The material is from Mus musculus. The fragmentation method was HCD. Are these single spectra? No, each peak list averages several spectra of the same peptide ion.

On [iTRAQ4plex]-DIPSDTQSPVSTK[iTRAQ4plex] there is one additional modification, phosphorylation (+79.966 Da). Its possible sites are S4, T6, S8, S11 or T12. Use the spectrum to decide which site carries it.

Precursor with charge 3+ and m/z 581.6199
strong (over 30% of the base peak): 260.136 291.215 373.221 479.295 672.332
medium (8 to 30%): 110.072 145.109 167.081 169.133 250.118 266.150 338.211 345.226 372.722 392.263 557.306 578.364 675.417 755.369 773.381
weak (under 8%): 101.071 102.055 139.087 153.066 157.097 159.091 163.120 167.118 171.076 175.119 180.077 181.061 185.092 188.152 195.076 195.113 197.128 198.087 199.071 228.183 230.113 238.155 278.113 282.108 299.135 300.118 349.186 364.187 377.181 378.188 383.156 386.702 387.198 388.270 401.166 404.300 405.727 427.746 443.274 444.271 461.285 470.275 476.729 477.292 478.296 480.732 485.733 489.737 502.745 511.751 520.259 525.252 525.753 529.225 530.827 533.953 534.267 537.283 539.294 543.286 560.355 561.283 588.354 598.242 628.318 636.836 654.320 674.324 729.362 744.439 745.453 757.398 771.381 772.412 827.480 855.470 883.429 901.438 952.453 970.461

Ion evidence (b6 at 773.381 and b7 at 901.438) fits S8, not T6. The fragment evidence, y3 at 479.295, y4 at 578.364 and y5 at 675.417, agrees with S8 but not with S11. The signal assigned to b4 at 557.306, b5 at 672.332 and b6 at 773.381 is compatible with S8 and not with S4. S8 bears the modification, and the peptide is [iTRAQ4plex]-DIPSDTQS[Phospho]PVSTK[iTRAQ4plex].

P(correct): 99%
Peak assignments:
Q immonium 101.071
whole tag 145.109
int PS-CO 157.097
int PS-H2O 167.081
int PV-CO 169.133
int PS 185.092
int PV 197.128
int TQ 230.113
b1 260.136
int PSD-H2O 282.108
y1 291.215
int PSD 300.118
y5++ 338.211
a2 345.226
y6-H3PO4++ 372.722
b2 373.221
y2 392.263
int PSDT 401.166
y3-H2O 461.285
b3 470.275
y3 479.295
int PSDTQ 529.225
b4-H2O 539.294
b4 557.306
y4-H2O 560.355
y4 578.364
y11-H3PO4++ 636.836
b5-H2O 654.320
b5 672.332
y5 675.417
y6-H3PO4 744.439
y6-H3PO4 iso1 745.453
b6-H2O 755.369
b6 773.381
b7-H2O 883.429
b7 901.438